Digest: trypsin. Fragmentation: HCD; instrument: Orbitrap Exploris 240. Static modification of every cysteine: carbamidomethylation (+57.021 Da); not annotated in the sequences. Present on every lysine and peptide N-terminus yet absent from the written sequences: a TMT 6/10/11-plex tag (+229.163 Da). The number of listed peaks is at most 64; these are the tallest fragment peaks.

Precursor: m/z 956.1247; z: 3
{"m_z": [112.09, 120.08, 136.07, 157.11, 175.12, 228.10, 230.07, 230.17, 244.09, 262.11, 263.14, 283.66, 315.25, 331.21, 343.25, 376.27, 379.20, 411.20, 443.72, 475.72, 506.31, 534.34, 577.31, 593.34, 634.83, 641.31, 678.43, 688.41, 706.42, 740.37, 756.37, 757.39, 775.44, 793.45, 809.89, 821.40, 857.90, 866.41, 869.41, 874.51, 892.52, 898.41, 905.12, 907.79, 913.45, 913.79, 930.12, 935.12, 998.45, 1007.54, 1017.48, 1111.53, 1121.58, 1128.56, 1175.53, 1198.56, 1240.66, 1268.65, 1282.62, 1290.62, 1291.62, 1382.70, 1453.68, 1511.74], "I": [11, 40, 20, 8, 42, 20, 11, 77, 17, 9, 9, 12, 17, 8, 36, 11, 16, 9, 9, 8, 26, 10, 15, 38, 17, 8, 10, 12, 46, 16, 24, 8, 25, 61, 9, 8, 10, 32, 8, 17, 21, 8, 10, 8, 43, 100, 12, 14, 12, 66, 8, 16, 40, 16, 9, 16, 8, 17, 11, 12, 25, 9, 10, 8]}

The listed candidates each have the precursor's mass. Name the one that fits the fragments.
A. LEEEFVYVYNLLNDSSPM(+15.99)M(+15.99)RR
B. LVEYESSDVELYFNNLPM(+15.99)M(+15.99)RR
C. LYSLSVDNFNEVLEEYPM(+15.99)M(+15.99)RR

Best fit: C
Series b and y, matched ions: 3 for A, 3 for B and 13 for C.

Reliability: 0.99
Fragment matches: R-NH3 immonium = 112.09; F immonium = 120.08; Y immonium = 136.07; y1-H2O = 157.11; y1 = 175.12; int DN = 230.07; tag ion = 230.17; int NE = 244.09; int NF = 262.11; a1 = 315.25; y2 = 331.21; b1 = 343.25; b2 = 506.31; b3 = 593.34; a4 = 678.43; b4-H2O = 688.41; b4 = 706.42; b5-H2O = 775.44; b5 = 793.45; b6-H2O = 874.51; b6 = 892.52; b7 = 1007.54; b8 = 1121.58; a9 = 1240.66; b9 = 1268.65; y10-CH4SO = 1291.62; b10 = 1382.70; b11 = 1511.74